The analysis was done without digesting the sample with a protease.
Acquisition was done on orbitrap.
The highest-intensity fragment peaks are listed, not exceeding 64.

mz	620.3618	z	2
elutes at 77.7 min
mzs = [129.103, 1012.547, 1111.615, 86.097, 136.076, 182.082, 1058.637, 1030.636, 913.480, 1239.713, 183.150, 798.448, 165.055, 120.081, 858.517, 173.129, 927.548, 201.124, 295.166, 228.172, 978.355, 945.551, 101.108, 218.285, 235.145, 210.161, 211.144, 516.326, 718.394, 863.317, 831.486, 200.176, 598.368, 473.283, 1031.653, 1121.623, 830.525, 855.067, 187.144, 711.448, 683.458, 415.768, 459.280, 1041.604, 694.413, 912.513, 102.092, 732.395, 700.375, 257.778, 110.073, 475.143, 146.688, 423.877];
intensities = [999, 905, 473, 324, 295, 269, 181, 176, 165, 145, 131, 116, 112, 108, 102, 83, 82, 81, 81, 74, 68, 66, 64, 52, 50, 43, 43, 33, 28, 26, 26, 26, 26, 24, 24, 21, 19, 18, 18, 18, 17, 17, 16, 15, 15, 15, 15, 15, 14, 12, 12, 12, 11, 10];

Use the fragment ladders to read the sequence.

The precursor appears at m/z 620.3618 with charge 2+; its neutral mass is 1238.709 Da.

y ladder (C-terminus first), start = water + proton (19.018):
y1 182.082: +163.064 = Y
y2 295.166: +113.084 = L/I
y? 798.448: +503.282 = an unresolved gap
y? 913.480: +115.032 = D
y? 1012.547: +99.067 = V
y? 1111.615: +99.068 = V
What remains between the final y ion and the whole peptide (MH+)? 128.10 = K

The b-ion series, read from the N-terminus, with a start of 1.007 (one proton):
b2 228.172: +227.165 = a gap consistent with K + V
b? 598.368: +370.196 = an unresolved gap
b? 711.448: +113.080 = L/I
b? 858.517: +147.069 = F
b? 945.551: +87.034 = S
b? 1058.637: +113.086 = L/I
Beyond the last b ion, up to the whole peptide (MH+, less water): 163.07 = Y

Given the precursor mass, the b ion at 598.368 and the y ion at 798.448 break bonds that are 156.09 apart: R

Peptide: KVVDRIFSLY | calculated mass: 1238.702 Da. The mass differences alone cannot distinguish L from I.

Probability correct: 99%
Peak annotations:
86.097  imm L/I
101.108  a1
120.081  imm F
136.076  imm Y
173.129  internal-SL-CO
182.082  y1
200.176  a2
201.124  internal-SL
210.161  b2-H2O
211.144  b2-NH3
228.172  b2
295.166  y2
473.283  b8(2+)
598.368  b5
683.458  a6
711.448  b6
798.448  y6
830.525  a7
858.517  b7
913.480  y7
927.548  b8-H2O
945.551  b8
1012.547  y8
1030.636  a9
1041.604  b9-NH3
1058.637  b9
1111.615  y9
1239.713  precursor